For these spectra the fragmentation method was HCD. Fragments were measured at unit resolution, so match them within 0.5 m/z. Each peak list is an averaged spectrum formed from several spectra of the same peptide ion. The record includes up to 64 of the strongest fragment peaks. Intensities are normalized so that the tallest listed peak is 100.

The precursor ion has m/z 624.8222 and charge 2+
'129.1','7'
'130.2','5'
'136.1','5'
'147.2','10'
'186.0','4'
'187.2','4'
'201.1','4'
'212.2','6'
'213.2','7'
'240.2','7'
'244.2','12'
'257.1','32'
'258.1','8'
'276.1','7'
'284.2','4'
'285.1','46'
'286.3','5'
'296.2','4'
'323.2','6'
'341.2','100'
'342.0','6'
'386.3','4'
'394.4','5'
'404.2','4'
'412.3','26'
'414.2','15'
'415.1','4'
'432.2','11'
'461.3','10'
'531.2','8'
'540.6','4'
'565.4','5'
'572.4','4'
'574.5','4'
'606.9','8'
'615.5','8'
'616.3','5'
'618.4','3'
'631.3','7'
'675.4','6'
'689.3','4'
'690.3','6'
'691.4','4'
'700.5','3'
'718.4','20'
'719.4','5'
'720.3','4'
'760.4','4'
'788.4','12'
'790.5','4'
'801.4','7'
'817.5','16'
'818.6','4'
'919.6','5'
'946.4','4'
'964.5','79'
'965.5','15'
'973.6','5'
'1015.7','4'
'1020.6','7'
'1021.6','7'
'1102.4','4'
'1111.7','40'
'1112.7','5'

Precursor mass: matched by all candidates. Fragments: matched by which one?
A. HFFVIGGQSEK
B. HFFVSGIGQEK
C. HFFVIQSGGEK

Candidate B: HFFVSGIGQEK.

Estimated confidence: confident
Annotation: [(964.5, "y9"), (285.1, "b2"), (1111.7, "y10"), (257.1, "a2"), (718.4, "y7"), (817.5, "y8"), (414.2, "b3-H2O"), (965.5, "y9 iso1"), (788.4, "b7"), (432.2, "b3"), (147.2, "y1"), (461.3, "y4"), (615.5, "p-H2O²⁺"), (531.2, "b4"), (276.1, "y2"), (631.3, "y6"), (129.1, "y1-H2O"), (675.4, "b6"), (973.6, "b9"), (719.4, "y7 iso1"), (1112.7, "y10 iso1"), (946.4, "y9-H2O"), (1102.4, "b10"), (818.6, "y8 iso1"), (760.4, "a7"), (386.3, "y3-H2O"), (618.4, "b5")]